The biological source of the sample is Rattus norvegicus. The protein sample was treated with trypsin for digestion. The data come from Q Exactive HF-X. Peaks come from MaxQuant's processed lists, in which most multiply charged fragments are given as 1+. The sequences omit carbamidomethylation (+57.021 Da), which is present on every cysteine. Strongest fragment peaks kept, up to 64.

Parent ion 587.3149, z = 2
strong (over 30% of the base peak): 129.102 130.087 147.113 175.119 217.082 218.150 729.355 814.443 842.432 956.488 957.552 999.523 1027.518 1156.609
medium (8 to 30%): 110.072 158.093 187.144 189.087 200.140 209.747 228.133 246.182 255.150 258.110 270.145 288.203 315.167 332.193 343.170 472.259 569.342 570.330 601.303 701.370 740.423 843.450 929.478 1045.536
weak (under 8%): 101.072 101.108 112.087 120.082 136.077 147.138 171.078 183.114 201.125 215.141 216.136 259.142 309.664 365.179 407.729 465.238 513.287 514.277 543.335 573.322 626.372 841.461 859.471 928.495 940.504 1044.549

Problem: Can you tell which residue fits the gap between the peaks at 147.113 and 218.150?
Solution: The observed gap, 71.037, agrees with the residue mass of alanine (A), 71.037.

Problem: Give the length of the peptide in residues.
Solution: The peptide is 10 residues long.

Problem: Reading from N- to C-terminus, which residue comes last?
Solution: K (lysine).

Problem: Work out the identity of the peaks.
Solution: imm Q = 101.072, imm K = 101.108, imm R-NH3 = 112.087, y1-H2O = 129.102, y1-NH3 = 130.087, y1 = 147.113, a2 = 189.087, y2-H2O = 200.140, y2-NH3 = 201.125, b2 = 217.082, y2 = 218.150, int. IN = 228.133, int. EQ = 258.110, y3-NH3 = 315.167, y3 = 332.193, b6++ = 365.179, b4 = 472.259, b5 = 601.303, b6 = 729.355, a7 = 814.443, y7-NH3 = 841.461, b7 = 842.432, b8 = 956.488, y8 = 957.552, a9 = 999.523, b9 = 1027.518

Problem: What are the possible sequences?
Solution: {"SEVREQINAK": "99%"}

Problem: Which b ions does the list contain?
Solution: b2, b4, b5, b6, b7, b8 and b9.

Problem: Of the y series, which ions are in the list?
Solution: y1, y2, y3 and y8.